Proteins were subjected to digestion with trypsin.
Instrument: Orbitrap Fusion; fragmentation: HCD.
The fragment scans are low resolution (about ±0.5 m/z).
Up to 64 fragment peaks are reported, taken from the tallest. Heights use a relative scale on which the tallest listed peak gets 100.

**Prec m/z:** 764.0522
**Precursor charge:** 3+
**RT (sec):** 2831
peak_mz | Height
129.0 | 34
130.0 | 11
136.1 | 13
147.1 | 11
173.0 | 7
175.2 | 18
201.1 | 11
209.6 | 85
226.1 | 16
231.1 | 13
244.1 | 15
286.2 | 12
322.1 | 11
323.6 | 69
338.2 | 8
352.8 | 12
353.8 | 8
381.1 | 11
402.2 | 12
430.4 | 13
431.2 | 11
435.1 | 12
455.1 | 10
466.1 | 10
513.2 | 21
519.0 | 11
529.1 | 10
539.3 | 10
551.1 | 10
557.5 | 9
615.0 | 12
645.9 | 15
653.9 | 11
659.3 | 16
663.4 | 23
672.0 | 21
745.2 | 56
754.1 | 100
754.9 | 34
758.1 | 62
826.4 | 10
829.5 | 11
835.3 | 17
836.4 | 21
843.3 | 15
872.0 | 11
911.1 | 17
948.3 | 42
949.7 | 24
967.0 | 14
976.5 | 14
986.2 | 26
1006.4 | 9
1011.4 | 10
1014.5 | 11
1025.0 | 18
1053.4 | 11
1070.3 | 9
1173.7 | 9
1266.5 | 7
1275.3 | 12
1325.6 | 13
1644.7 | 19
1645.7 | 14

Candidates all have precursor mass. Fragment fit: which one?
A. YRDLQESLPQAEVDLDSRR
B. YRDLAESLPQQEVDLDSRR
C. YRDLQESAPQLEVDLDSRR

The answer is B.

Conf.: near certain, 99%
Assignments: 136.1 imm Y; 175.2 y1; 209.6 y3 2+; 323.6 y5 2+; 381.1 y6 2+; 435.1 b3; 672.0 y11 2+; 758.1 p-H2O 3+; 835.3 b7; 836.4 y14 2+; 843.3 y7-NH3; 872.0 y15 2+; 948.3 b8; 986.2 y17 2+; 1173.7 b10; 1325.6 y11-NH3; 1644.7 b14; 1645.7 b14 13C